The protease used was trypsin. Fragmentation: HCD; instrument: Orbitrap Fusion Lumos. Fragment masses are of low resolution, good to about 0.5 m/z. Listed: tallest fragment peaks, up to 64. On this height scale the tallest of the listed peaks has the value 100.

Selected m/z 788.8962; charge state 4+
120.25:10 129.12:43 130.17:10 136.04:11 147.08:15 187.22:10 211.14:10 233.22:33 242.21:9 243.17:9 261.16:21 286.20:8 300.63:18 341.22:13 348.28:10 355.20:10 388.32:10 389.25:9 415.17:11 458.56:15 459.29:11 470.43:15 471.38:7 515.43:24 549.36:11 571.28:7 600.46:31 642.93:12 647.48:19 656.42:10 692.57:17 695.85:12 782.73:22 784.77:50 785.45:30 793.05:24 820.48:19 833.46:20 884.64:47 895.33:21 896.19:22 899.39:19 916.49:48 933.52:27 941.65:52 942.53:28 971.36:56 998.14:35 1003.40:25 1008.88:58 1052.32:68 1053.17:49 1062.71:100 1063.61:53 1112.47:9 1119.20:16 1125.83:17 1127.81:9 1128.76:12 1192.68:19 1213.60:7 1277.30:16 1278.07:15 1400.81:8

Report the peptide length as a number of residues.
Its length is 27 residues.

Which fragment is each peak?
147.08 [y(1) +K], 388.32 [y(3) +KI], 600.46 [y(5) +PD], 415.17 [y(7)++ +ND], 916.49 [y(8) +S], 515.43 [y(9)++ +I], 1400.81 [y(12) +ELE], 647.48 [y(17)+++], 1192.68 [y(21)++], 895.33 [y(23)+++ +WL], 971.36 [y(25)+++ +ID], 1008.88 [y(26)+++ +L], 242.21 [b(2) +KL], 355.20 [b(3) +I], 470.43 [b(4) +D], 656.42 [b(5) +W], 1213.60 [b(10)], 941.65 [b(16)++], 998.14 [b(17)++ +L], 1062.71 [b(18)++ +E], 1277.30 [b(22)++], 129.12 [y(1)-H2O], 899.39 [y(8)-NH3], 793.05 [y(14)-H2O++], 833.46 [b(14)++ or y(22)+++], 1119.20 [b(19)++ or y(20)-H2O++], 784.77 [precursor-H2O++++]

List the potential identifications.
KLIDWLEDAESHLDSELEISNDPDKIK
Match confidence: confident, 99%
Alternatives: none